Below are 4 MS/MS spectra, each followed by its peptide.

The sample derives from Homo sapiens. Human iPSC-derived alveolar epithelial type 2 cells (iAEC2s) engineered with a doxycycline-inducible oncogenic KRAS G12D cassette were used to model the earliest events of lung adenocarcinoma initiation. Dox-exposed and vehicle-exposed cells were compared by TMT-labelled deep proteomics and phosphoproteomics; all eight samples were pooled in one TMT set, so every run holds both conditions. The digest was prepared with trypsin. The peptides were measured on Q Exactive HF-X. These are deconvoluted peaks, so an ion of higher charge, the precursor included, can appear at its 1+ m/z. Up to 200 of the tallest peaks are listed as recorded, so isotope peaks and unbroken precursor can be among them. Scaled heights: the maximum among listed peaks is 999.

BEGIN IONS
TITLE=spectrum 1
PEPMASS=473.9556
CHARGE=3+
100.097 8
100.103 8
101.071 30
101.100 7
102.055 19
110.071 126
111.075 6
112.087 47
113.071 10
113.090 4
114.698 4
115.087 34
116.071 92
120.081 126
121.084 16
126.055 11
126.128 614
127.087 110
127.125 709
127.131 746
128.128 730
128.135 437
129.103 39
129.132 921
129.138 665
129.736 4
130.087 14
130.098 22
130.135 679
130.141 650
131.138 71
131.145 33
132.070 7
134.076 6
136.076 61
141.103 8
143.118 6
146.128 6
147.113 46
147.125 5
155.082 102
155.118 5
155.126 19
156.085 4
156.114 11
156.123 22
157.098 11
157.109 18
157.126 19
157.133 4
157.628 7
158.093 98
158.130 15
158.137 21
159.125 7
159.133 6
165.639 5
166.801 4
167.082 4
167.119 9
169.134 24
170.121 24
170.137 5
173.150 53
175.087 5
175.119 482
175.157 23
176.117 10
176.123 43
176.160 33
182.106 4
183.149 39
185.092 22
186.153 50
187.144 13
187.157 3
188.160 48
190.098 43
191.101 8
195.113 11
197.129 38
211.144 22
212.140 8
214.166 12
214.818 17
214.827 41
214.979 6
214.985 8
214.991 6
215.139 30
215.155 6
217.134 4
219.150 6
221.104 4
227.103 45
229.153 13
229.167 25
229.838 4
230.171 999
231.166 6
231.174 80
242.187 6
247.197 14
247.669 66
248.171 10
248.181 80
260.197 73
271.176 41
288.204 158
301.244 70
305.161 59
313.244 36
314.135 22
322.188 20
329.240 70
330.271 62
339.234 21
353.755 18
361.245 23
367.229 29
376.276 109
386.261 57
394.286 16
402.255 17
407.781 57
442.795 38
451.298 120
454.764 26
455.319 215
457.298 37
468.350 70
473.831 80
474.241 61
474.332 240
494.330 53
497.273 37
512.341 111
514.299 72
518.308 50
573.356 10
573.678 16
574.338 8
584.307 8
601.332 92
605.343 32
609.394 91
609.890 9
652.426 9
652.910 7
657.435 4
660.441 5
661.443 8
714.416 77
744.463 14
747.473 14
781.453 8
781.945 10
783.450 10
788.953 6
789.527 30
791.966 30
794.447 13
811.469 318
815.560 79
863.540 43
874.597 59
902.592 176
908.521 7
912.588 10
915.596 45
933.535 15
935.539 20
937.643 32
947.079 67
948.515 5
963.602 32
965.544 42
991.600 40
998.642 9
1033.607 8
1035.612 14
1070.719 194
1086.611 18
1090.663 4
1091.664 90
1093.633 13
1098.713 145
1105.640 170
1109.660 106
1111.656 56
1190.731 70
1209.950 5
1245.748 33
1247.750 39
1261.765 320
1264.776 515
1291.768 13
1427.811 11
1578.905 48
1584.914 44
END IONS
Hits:
- K(+229.16)PGPPLSPEIR - near certain, 98%
Marked peaks:
m/z 175.119: y1+
m/z 288.204: y2+
m/z 514.299: y4+
m/z 601.332: y5+
m/z 714.416: y6+
m/z 811.469: y7+
m/z 908.521: y8+
m/z 454.764: y8++
m/z 965.544: y9+
m/z 455.319: b2+
m/z 512.341: b3+
m/z 609.394: b4+
m/z 1245.748: b10+
m/z 157.109: y1-H2O+
m/z 158.093: y1-NH3+
m/z 271.176: y2-NH3+
m/z 497.273: y4-NH3+
m/z 584.307: y5-NH3+
m/z 794.447: y7-NH3+
m/z 948.515: y9-NH3+
m/z 494.330: b3-H2O+
m/z 247.669: b3-H2O++
m/z 330.271: a1+
m/z 314.135: int SPE
m/z 102.055: imm. E
m/z 112.087: imm. R-NH3
m/z 230.171: tag ion
m/z 126.128: reporter
m/z 127.125: reporter
m/z 127.131: reporter
m/z 128.128: reporter
m/z 128.135: reporter
m/z 129.132: reporter
m/z 129.138: reporter
m/z 130.135: reporter
m/z 130.141: reporter
m/z 131.138: reporter
m/z 131.145: reporter
m/z 113.090: imm. R-NH3 13C
m/z 176.123: y1+ 13C
m/z 231.174: tag ion 13C
m/z 248.171: b3-H2O++ 13C

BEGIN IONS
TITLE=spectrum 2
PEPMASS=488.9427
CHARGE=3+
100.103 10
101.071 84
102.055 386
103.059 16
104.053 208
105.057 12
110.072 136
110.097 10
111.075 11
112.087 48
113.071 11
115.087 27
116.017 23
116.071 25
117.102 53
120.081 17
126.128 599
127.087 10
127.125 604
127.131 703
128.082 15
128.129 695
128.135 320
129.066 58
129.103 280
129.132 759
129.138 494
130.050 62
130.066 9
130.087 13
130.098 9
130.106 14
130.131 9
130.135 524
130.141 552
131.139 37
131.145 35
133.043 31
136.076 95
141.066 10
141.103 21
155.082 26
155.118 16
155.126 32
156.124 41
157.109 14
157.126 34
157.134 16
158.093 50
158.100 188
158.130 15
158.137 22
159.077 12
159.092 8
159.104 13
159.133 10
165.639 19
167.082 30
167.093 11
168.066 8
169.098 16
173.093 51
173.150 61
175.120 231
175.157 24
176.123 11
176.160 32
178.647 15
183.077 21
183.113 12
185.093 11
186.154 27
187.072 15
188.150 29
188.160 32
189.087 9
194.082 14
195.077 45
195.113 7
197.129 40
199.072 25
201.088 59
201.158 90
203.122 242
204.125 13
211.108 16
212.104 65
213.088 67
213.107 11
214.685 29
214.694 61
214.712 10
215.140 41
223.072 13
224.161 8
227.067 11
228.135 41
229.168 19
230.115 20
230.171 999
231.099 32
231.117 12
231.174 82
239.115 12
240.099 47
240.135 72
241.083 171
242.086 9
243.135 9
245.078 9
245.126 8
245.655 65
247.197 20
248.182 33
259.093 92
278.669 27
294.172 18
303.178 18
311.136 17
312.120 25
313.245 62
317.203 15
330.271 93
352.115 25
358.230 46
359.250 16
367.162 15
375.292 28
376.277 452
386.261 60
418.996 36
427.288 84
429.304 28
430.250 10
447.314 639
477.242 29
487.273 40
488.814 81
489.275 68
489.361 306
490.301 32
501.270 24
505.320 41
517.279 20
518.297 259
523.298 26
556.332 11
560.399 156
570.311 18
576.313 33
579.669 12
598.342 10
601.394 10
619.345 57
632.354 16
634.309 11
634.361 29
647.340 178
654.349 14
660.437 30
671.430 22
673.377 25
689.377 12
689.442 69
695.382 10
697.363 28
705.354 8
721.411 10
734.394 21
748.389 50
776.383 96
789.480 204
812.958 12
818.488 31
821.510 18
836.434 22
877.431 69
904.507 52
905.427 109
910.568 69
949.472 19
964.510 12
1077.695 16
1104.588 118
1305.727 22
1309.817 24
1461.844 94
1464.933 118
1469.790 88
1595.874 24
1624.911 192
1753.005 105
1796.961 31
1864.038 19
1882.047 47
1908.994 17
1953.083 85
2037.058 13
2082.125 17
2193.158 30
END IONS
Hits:
- K(+229.16)C(+57.02)EEEIAK(+229.16) - very likely, 90%
Marked peaks:
m/z 376.277: y1+
m/z 447.314: y2+
m/z 224.161: y2++
m/z 560.399: y3+
m/z 689.442: y4+
m/z 818.488: y5+
m/z 518.297: b2+
m/z 647.340: b3+
m/z 776.383: b4+
m/z 905.427: b5+
m/z 359.250: y1-NH3+
m/z 429.304: y2-H2O+
m/z 671.430: y4-H2O+
m/z 501.270: b2-NH3+
m/z 330.271: a1+
m/z 619.345: a3+
m/z 748.389: a4+
m/z 877.431: a5+
m/z 102.055: imm. E
m/z 133.043: imm. C(cam)
m/z 230.171: tag ion
m/z 126.128: reporter
m/z 127.125: reporter
m/z 127.131: reporter
m/z 128.129: reporter
m/z 128.135: reporter
m/z 129.132: reporter
m/z 129.138: reporter
m/z 130.131: reporter
m/z 130.135: reporter
m/z 130.141: reporter
m/z 131.139: reporter
m/z 131.145: reporter
m/z 103.059: imm. E 13C
m/z 231.174: tag ion 13C

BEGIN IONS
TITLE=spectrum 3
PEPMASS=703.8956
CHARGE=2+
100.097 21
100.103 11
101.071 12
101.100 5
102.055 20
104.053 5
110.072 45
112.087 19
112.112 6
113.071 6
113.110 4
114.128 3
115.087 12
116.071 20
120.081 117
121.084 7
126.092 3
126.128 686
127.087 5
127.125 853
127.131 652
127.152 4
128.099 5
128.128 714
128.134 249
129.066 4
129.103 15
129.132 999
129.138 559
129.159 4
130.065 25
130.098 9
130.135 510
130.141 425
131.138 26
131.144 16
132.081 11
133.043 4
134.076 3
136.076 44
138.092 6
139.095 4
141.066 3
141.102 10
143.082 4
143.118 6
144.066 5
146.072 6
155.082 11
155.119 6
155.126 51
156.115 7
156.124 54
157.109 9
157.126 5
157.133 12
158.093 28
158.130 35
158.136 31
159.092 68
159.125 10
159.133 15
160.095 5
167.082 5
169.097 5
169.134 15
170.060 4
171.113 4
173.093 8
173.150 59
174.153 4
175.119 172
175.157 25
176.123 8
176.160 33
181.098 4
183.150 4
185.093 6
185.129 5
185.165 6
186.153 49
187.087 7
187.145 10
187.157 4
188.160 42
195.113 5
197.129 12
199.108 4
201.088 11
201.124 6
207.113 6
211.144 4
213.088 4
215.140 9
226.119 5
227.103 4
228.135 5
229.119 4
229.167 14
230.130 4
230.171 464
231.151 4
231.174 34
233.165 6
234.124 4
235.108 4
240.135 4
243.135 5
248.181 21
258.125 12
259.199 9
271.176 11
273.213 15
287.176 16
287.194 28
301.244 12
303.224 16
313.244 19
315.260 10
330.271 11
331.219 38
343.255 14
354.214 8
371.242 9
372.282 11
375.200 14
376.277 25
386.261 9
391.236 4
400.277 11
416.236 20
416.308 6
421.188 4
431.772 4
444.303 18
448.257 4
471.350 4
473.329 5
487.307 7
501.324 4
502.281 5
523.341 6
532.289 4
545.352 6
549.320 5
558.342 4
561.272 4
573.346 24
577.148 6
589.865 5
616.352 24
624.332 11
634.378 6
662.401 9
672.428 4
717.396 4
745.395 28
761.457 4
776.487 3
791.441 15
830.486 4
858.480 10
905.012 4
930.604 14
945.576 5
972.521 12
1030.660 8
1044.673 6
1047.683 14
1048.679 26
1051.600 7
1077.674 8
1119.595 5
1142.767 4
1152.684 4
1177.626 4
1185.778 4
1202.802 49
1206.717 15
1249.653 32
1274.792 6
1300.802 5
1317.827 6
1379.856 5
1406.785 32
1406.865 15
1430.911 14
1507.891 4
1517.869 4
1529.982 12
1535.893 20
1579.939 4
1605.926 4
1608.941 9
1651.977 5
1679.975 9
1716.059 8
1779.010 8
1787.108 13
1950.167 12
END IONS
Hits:
- (+229.16)-GLTDEINFLR - near certain, 99%
Marked peaks:
m/z 175.119: y1+
m/z 549.320: y4+
m/z 662.401: y5+
m/z 791.441: y6+
m/z 287.194: b1+
m/z 400.277: b2+
m/z 501.324: b3+
m/z 616.352: b4+
m/z 745.395: b5+
m/z 858.480: b6+
m/z 972.521: b7+
m/z 1119.595: b8+
m/z 157.109: y1-H2O+
m/z 158.093: y1-NH3+
m/z 271.176: y2-NH3+
m/z 532.289: y4-NH3+
m/z 259.199: a1+
m/z 372.282: a2+
m/z 473.329: a3+
m/z 717.396: a5+
m/z 830.486: a6+
m/z 1406.785: p+
m/z 102.055: imm. E
m/z 112.087: imm. R-NH3
m/z 120.081: imm. F
m/z 230.171: tag ion
m/z 126.128: reporter
m/z 127.125: reporter
m/z 127.131: reporter
m/z 128.128: reporter
m/z 128.134: reporter
m/z 129.132: reporter
m/z 129.138: reporter
m/z 130.135: reporter
m/z 130.141: reporter
m/z 131.138: reporter
m/z 131.144: reporter
m/z 121.084: imm. F 13C
m/z 176.123: y1+ 13C
m/z 231.174: tag ion 13C

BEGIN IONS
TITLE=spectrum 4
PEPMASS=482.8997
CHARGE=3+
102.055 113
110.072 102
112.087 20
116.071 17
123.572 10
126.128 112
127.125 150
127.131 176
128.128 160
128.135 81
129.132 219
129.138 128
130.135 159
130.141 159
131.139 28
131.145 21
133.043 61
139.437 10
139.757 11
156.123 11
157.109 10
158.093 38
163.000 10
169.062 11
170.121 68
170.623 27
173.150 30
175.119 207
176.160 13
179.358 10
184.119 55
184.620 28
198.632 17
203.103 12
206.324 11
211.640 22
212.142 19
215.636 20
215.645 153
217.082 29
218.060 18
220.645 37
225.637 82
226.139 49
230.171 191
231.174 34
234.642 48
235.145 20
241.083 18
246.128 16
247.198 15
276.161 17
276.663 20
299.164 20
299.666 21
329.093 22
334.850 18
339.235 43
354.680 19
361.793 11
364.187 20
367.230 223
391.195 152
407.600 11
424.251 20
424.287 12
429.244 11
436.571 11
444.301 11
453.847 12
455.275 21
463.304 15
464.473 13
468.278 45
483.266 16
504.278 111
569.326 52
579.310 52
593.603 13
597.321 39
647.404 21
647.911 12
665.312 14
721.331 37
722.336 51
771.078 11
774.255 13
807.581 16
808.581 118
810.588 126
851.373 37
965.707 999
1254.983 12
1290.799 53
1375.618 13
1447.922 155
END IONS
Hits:
- (+229.16)-HTEEGC(+57.02)LSER - near certain, 99%
Marked peaks:
m/z 175.119: y1+
m/z 391.195: y3+
m/z 504.278: y4+
m/z 721.331: y6+
m/z 367.230: b1+
m/z 184.119: b1++
m/z 468.278: b2+
m/z 234.642: b2++
m/z 597.321: b3+
m/z 299.164: b3++
m/z 157.109: y1-H2O+
m/z 158.093: y1-NH3+
m/z 225.637: b2-H2O++
m/z 579.310: b3-H2O+
m/z 354.680: b4-H2O++
m/z 339.235: a1+
m/z 569.326: a3+
m/z 102.055: imm. E
m/z 110.072: imm. H
m/z 112.087: imm. R-NH3
m/z 133.043: imm. C(cam)
m/z 230.171: tag ion
m/z 126.128: reporter
m/z 127.125: reporter
m/z 127.131: reporter
m/z 128.128: reporter
m/z 128.135: reporter
m/z 129.132: reporter
m/z 129.138: reporter
m/z 130.135: reporter
m/z 130.141: reporter
m/z 131.139: reporter
m/z 131.145: reporter
m/z 184.620: b1++ 13C
m/z 226.139: b2-H2O++ 13C
m/z 231.174: tag ion 13C
m/z 235.145: b2++ 13C